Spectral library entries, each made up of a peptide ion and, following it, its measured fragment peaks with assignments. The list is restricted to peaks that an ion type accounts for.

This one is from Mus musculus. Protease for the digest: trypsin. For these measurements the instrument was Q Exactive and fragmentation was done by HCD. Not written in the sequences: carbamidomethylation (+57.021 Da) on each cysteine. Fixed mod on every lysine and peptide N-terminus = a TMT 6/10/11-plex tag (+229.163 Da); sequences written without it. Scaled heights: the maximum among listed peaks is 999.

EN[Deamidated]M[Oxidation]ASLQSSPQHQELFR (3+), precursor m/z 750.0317
mz[101.072]=147 "Imm-Q"
mz[110.072]=968 "Imm-H"
mz[175.119]=253 "y1"
mz[226.119]=107 "internal PQ"
mz[230.170]=566 "intact tag"
mz[331.218]=133 "a1"
mz[359.213]=265 "b1"
mz[415.220]=118 "y6^2"
mz[435.272]=194 "y3"
mz[446.246]=126 "a2"
mz[474.240]=999 "b2"
mz[527.776]=107 "y8^2"
mz[557.278]=130 "b3-CH4SO"
mz[564.315]=161 "y4"
mz[621.276]=235 "b3"
mz[628.315]=121 "b4-CH4SO"
mz[692.312]=116 "b4"
mz[692.373]=246 "y5"
mz[715.347]=247 "b5-CH4SO"
mz[761.334]=158 "b5-H2O"
mz[779.345]=155 "b5"
mz[828.430]=133 "b6-CH4SO"
mz[829.433]=387 "y6"
mz[1054.544]=326 "y8"
mz[1228.607]=136 "y10"
Posterior probability: 99%